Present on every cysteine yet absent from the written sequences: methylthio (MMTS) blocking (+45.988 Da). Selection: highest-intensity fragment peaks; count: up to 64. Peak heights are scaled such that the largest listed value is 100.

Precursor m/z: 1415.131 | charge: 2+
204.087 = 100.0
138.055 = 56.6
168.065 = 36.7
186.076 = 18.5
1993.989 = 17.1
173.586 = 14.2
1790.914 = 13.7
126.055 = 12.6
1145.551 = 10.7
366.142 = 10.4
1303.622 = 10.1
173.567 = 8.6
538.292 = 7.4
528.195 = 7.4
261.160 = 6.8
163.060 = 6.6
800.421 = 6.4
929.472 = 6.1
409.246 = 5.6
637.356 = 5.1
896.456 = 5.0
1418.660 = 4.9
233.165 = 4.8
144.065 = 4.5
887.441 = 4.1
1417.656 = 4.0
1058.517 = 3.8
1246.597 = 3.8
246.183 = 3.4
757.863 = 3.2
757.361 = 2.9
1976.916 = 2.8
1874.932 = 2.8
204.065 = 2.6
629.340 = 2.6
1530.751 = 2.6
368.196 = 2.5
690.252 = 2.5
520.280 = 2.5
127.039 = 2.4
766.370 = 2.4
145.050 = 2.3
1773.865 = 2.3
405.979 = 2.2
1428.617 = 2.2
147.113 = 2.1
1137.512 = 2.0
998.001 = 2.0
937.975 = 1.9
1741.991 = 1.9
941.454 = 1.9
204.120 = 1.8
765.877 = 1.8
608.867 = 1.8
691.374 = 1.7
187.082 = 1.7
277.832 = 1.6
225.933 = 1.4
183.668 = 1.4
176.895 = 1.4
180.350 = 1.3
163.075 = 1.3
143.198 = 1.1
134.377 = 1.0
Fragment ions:
oxonium HexNAc fragment	138.055
oxonium HexNAc fragment	144.065
y1	147.113
oxonium HexNAc-2H2O	168.065
oxonium HexNAc-H2O	186.076
oxonium HexNAc-H2O isotope	187.082
oxonium HexNAc	204.087
a2	233.165
y2	246.183
b2	261.160
oxonium HexHexNAc	366.142
y3	409.246
y4-H2O	520.280
oxonium Hex2HexNAc	528.195
y4	538.292
b6-NH3	629.340
y5	637.356
y13-NH3++	757.361
y13-NH3++ isotope	757.863
y13++	765.877
y6	800.421
y7	929.472
y8	1058.517
b10-NH3	1137.512
y9	1145.551
y10	1246.597
y11	1303.622
y12	1417.656
y12 isotope	1418.660
y13	1530.751
Y0	1790.914
Y1	1993.989
Match: LFLNGTSEEYVEYVK plus an N-glycan near 1038 Da; its composition is open
Confidence in the match: 90%
Measured neutral mass: 2828.247 Da

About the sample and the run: Sample: Mus musculus. Sample details: material: lacrimal gland; strain: NOR/LtJ (NOD-derived); health: Sjögren's disease model (dry eye); time: 38 weeks of age; extract: urea lysate, S-Trap tryptic digest. Digestion was done with trypsin. Fragmentation was carried out by HCD, with Orbitrap Fusion ETD as the instrument.